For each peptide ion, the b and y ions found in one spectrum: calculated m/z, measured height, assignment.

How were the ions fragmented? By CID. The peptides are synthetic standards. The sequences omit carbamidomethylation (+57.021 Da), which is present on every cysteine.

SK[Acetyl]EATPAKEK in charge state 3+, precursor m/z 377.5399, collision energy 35
- 129.576,70 b2++
- 147.113,40 y1
- 258.145,390 b2
- 276.155,20 y2
- 280.140,70 b5++
- 286.674,759 y5++
- 328.666,30 b6++
- 337.198,70 y6++
- 364.185,170 b7++
- 387.187,120 b3
- 404.250,50 y3
- 428.232,999 b8++
- 437.237,759 y8++
- 458.225,200 b4
- 475.287,110 y4
- 492.753,70 b9++
- 522.290,100 y9++
- 559.272,100 b5
- 572.340,460 y5
- 673.388,20 y6
- 727.362,20 b7

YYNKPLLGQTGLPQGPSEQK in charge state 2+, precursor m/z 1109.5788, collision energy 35
- 327.134,20 b2
- 441.177,30 b3
- 569.272,30 b4
- 588.299,50 y5
- 645.320,170 y6
- 773.379,20 y7
- 779.409,50 b6
- 825.446,30 y16++
- 864.459,10 b16++
- 870.432,999 y8
- 889.494,130 y17++
- 892.493,200 b7
- 946.515,80 y18++
- 949.514,50 b8
- 972.497,10 b18++
- 983.516,50 y9
- 1028.047,40 y19++
- 1036.526,30 b19++
- 1040.537,160 y10
- 1077.573,110 b9
- 1141.585,170 y11
- 1178.620,70 b10
- 1235.642,40 b11
- 1269.643,50 y12
- 1326.665,470 y13
- 1348.726,619 b12
- 1439.749,130 y14
- 1445.779,20 b13
- 1552.833,30 y15
- 1573.837,120 b14
- 1630.859,50 b15
- 1649.886,689 y16
- 1943.986,50 b18

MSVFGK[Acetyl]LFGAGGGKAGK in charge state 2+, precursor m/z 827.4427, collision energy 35
- 275.171,100 y3
- 318.148,60 b3
- 403.266,50 y4
- 460.288,60 y5
- 465.217,30 b4
- 476.752,20 b8++
- 481.775,40 y11++
- 505.262,40 b9++
- 517.309,120 y6
- 522.238,20 b5
- 566.827,50 y12++
- 569.292,90 b11++
- 574.331,500 y7
- 595.338,170 y13++
- 597.802,20 b12++
- 626.313,20 b13++
- 645.368,230 y8
- 668.872,390 y14++
- 690.361,30 b14++
- 692.344,150 b6
- 702.389,989 y9
- 718.406,420 y15++
- 725.879,30 b15++
- 754.390,60 b16++
- 761.922,110 y16++
- 805.428,270 b7
- 849.458,999 y10
- 952.496,90 b8
- 962.542,809 y11
- 1009.518,50 b9
- 1080.555,80 b10
- 1132.647,190 y12
- 1137.576,40 b11
- 1189.669,539 y13
- 1194.598,20 b12
- 1251.619,40 b13
- 1336.737,210 y14
- 1379.714,110 b14
- 1435.806,20 y15
- 1450.751,120 b15
- 1507.773,70 b16

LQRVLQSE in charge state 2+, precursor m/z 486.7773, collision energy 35
- 148.060,71 y1
- 235.092,623 y2
- 242.150,118 b2
- 363.151,235 y3
- 369.735,94 b6++
- 398.251,235 b3
- 413.251,247 b7++
- 430.235,24 y7++
- 476.235,94 y4
- 497.319,141 b4
- 575.304,129 y5
- 610.404,529 b5
- 731.405,235 y6
- 738.462,999 b6
- 825.494,153 b7
- 859.463,24 y7

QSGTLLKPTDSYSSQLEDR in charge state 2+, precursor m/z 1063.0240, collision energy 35
- 487.251,10 b5
- 532.273,20 y4
- 600.335,30 b6
- 728.430,30 b7
- 747.363,30 y6
- 763.360,60 y13++
- 819.902,30 y14++
- 834.395,40 y7
- 876.444,30 y15++
- 926.531,10 b9
- 955.479,50 y17++
- 997.458,20 y8
- 998.995,40 y18++
- 1041.557,80 b10
- 1084.491,380 y9
- 1199.517,40 y10
- 1300.565,20 y11
- 1397.618,999 y12
- 1525.713,150 y13
- 1638.797,30 y14
- 1950.929,20 b18

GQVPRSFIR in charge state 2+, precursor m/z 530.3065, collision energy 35
- 175.119,240 y1
- 186.087,300 b2
- 285.156,80 b3
- 288.203,50 y2
- 388.232,220 y6++
- 435.271,40 y3
- 437.767,70 y7++
- 443.251,20 b8++
- 501.796,40 y8++
- 522.303,999 y4
- 538.310,30 b5
- 625.342,20 b6
- 772.410,120 b7
- 775.457,80 y6
- 874.526,20 y7
- 885.494,659 b8

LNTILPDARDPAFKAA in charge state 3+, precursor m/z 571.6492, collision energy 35
- 228.134,140 b2
- 302.676,10 y6++
- 329.182,80 b3
- 436.255,10 y4
- 442.266,80 b4
- 473.759,999 y9++
- 497.788,20 b9++
- 507.293,20 y5
- 531.272,30 y10++
- 555.350,150 b5
- 579.799,380 y11++
- 604.345,110 y6
- 636.341,519 y12++
- 692.883,619 y13++
- 712.880,20 b13++
- 719.372,20 y7
- 743.407,609 y14++
- 767.430,90 b7
- 776.928,20 b14++
- 800.428,140 y15++
- 812.446,30 b15++

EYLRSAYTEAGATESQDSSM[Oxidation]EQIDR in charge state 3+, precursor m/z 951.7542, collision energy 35
- 290.146,196 y2
- 325.169,21 b5++
- 403.230,443 y3
- 404.187,103 y6++
- 442.219,21 b7++
- 447.703,41 y7++
- 492.743,31 b8++
- 531.289,412 y4
- 548.732,51 y9++
- 557.264,21 b9++
- 562.298,72 b4
- 592.783,62 b10++
- 612.762,175 y10++
- 621.293,144 b11++
- 649.330,51 b5
- 656.812,433 b12++
- 660.331,525 y5
- 707.336,196 b13++
- 720.367,237 b6
- 771.857,587 b14++
- 806.841,690 y14++
- 807.367,391 y6
- 815.373,268 b15++
- 835.352,340 y15++
- 870.871,556 y16++
- 879.402,402 b16++
- 883.431,433 b7
- 894.399,679 y7
- 935.392,288 y17++
- 936.916,360 b17++
- 980.432,175 b18++
- 981.431,783 y8
- 984.479,227 b8
- 985.916,227 y18++
- 1023.948,62 b19++
- 1067.448,113 y19++
- 1096.458,999 y9
- 1097.466,865 b20++
- 1102.966,21 y20++
- 1113.521,381 b9
- 1146.482,31 y21++
- 1161.987,443 b21++
- 1184.558,505 b10
- 1224.516,422 y10
- 1226.016,443 b22++
- 1241.580,175 b11
- 1281.075,62 y23++
- 1282.558,968 b23++
- 1311.548,649 y11
- 1312.617,886 b12
- 1340.072,381 b24++
- 1362.606,10 y24++
- 1413.664,175 b13
- 1440.591,196 y12
- 1541.638,155 y13
- 1542.707,299 b14
- 1612.676,41 y14
- 1629.739,41 b15
- 1669.697,41 y15
- 1740.734,21 y16
- 1757.798,21 b16

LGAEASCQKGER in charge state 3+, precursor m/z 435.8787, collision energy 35
- 171.113,120 b2
- 175.119,10 y1
- 242.150,40 b3
- 361.183,30 y3
- 371.193,50 b4
- 389.187,30 y6++
- 468.222,300 y8++
- 489.278,10 y4
- 532.743,390 y9++
- 568.262,999 y10++
- 596.772,879 y11++
- 617.337,10 y5

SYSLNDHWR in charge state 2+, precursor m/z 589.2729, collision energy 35
- 175.119,20 y1
- 251.103,110 b2
- 338.135,90 b3
- 361.198,300 y2
- 364.167,50 y5++
- 420.709,120 y6++
- 464.225,999 y7++
- 498.257,230 y3
- 502.217,10 b8++
- 545.757,130 y8++
- 565.262,30 b5
- 613.284,170 y4
- 680.289,40 b6
- 727.327,500 y5
- 817.348,180 b7
- 840.411,200 y6
- 927.443,549 y7
- 1003.427,80 b8

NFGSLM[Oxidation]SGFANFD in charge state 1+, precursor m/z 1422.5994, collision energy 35
- 670.283,110 y6
- 753.324,130 b7
- 757.315,250 y7
- 810.345,20 b8
- 904.351,350 y8
- 957.413,260 b9
- 1017.435,160 y9
- 1028.451,440 b10
- 1104.467,70 y10
- 1142.494,290 b11
- 1161.488,280 y11
- 1289.562,999 b12
- 1308.557,200 y12